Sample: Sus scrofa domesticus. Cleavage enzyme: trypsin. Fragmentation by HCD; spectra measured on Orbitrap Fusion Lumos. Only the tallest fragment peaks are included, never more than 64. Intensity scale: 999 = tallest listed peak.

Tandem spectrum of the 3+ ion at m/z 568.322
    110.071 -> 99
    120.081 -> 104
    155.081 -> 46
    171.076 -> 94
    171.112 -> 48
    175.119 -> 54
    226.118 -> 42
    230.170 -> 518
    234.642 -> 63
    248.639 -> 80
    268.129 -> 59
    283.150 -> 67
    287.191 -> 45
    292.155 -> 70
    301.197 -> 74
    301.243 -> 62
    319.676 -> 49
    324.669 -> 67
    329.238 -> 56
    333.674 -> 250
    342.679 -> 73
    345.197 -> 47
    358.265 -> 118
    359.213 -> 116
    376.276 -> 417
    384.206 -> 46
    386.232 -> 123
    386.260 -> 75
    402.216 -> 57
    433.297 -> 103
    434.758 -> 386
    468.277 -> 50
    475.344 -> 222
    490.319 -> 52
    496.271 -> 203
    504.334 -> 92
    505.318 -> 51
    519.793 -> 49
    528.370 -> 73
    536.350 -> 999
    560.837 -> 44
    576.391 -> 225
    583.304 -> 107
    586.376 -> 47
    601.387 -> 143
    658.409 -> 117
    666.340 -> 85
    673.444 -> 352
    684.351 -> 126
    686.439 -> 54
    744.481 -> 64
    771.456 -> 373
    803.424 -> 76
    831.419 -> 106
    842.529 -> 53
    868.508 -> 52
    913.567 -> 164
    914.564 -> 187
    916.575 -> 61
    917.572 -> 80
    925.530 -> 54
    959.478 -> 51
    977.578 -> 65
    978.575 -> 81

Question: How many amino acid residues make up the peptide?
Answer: 11 residues long.

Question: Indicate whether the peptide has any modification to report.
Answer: Yes. To be listed: a TMT 6/10/11-plex tag on the N-terminus and a TMT 6/10/11-plex tag on K11.

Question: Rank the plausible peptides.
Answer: [TMT6plex]-EHSTFQAPTVK[TMT6plex]
Assignment confidence: 0.99

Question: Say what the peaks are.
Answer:
230.170 whole tag
376.276 y1
673.444 y4
333.674 b4-H2O 2+
576.391 y3
475.344 y2
496.271 b2
684.351 b4
358.265 y1-H2O
359.213 b1
583.304 b3
831.419 b5
120.081 imm(F)
110.071 imm(H)
666.340 b4-H2O
248.639 b2 2+
803.424 a5
342.679 b4 2+
292.155 b3 2+
283.150 b3-H2O 2+
744.481 y5
959.478 b6
468.277 a2
560.837 y8 2+

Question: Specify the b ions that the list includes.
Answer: b1, b2, b3, b4, b5 and b6.

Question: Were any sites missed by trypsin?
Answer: It has none.

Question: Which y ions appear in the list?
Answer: y1, y2, y3, y4, y5 and y8.